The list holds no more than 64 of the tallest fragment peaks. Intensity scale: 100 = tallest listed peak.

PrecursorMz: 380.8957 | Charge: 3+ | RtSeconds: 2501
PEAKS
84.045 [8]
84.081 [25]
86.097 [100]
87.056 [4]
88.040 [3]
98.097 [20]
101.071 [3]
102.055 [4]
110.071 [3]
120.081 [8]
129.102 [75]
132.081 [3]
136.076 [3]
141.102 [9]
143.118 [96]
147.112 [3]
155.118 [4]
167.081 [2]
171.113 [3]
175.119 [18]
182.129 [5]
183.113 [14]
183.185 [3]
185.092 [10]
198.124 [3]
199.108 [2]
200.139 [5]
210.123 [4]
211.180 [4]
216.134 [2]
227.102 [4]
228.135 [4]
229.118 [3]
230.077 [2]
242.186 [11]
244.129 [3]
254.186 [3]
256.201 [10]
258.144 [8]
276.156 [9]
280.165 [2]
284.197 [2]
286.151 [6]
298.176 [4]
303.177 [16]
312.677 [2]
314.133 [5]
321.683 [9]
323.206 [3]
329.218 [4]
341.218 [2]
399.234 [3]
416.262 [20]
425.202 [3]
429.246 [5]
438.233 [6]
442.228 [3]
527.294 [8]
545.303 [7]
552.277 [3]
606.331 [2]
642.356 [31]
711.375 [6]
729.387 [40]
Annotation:
175.119 → y(1)
303.177 → y(2)
416.262 → y(3)
545.303 → y(4)
642.356 → y(5)
321.683 → y(5)++
729.387 → y(6)
429.246 → y(7)++
171.113 → b(1)
284.197 → b(2)
286.151 → y(2)-NH3
399.234 → y(3)-NH3
527.294 → y(4)-H2O
312.677 → y(5)-H2O++
711.375 → y(6)-H2O
143.118 → a(1)
256.201 → a(2)
167.081 → internal SP-H2O
185.092 → internal SP
198.124 → internal KS-H2O
199.108 → internal PE-CO
216.134 → internal KS
227.102 → internal PE
242.186 → internal LK
314.133 → internal SPE
329.218 → internal LKS
442.228 → internal KSPE
84.045 → imm. E-H2O
84.081 → imm. K-NH3
86.097 → imm. L/I
101.071 → imm. Q
102.055 → imm. E
Rank 1: [+57.0215]-ILKSPEIQR
Probability: 0.90
PTMs: carbamidomethylation on the N-terminus
Chemical formula: C50H89N15O15
Calculated mass: 1139.6663 Da
Mass error: -0.9 ppm
Matched intensity: 67%
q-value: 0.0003
Measured neutral mass: 1139.665 Da
Order not shown by the fragments: none

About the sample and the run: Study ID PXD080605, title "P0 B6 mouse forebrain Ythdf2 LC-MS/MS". Sample: Mus musculus. Experimental condition: strain: C57BL/6; material: forebrain; time: postnatal day 0; genotype: wild type; treatment: Ythdf2 antibody pull-down; extract: co-immunoprecipitation, in-gel digest. The sample was digested using trypsin. MS2 spectra: HCD, acquired on Q Exactive Plus.